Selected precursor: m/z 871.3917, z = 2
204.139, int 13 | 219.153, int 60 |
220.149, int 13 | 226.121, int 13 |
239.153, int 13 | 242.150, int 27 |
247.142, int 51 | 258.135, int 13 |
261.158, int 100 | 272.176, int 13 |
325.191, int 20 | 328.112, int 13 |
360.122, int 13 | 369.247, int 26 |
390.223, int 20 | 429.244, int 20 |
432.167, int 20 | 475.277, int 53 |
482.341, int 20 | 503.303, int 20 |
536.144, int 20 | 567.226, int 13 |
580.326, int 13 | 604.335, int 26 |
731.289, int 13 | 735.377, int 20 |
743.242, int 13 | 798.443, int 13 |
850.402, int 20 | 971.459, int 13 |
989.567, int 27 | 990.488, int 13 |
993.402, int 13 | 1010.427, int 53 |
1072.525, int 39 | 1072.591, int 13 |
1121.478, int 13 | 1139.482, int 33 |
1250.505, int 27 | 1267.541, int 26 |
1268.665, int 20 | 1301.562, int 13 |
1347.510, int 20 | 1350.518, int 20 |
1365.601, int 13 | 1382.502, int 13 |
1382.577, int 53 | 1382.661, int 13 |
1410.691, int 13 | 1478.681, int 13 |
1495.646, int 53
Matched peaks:
204.139 → y2
219.153 → a2
247.142 → b2
261.158 → y3
604.335 → y6
735.377 → y7
850.402 → y8
993.402 → y9-NH3
1010.427 → y9
1121.478 → y10-H2O
1139.482 → y10
1250.505 → y11-NH3
1267.541 → y11
1382.577 → y12
1495.646 → y13
Suggested sequence: FVIDQEC(cam)DMETIGGK
Estimated confidence: very high
Precursor mass error: -0.6 ppm | Explained intensity: 46% | Bond coverage: 10 of 14 | Precursor neutral mass: 1740.769 Da

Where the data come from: Sampled organism(s): Oncorhynchus mykiss. Recorded for this sample: material: posterior intestinal mucosa; treatment: Yersinia ruckeri biotype 1 (CSF007-82) bath exposure; time: 3 days post exposure; extract: FASP tryptic digest. Protease used: trypsin. Data were collected on TripleTOF 5600.